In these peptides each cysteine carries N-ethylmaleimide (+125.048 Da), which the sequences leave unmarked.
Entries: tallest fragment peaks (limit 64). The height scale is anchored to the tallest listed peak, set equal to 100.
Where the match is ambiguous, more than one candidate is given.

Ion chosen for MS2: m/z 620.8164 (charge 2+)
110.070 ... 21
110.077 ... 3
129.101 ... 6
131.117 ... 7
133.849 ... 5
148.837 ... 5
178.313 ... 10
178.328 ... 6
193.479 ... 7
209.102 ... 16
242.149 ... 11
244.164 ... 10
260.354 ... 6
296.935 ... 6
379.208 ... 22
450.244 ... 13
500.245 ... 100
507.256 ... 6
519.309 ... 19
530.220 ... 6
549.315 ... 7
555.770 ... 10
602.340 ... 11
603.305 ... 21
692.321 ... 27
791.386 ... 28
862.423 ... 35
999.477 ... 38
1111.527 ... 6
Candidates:
1. LQHAVASANSDK - highly likely, 90%
Modifications: none
Chemical formula: C51H85N17O19
Mass error: -2.0 ppm
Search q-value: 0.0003
Observed mass: 1239.618 Da
Fragment matches:
110.07	immonium H
129.10	y1-H2O
209.10	int(HA)
242.15	b2
379.21	b3
450.24	b4
500.25	y10^2+
549.32	b5
602.34	b6-H2O
692.32	y7
791.39	y8
862.42	y9
999.48	y10

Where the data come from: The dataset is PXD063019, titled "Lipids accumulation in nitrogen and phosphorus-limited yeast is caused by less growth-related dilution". The study's record names Yarrowia lipolytica and Rhodotorula toruloides. Digestion: trypsin. Fragmentation technique: HCD.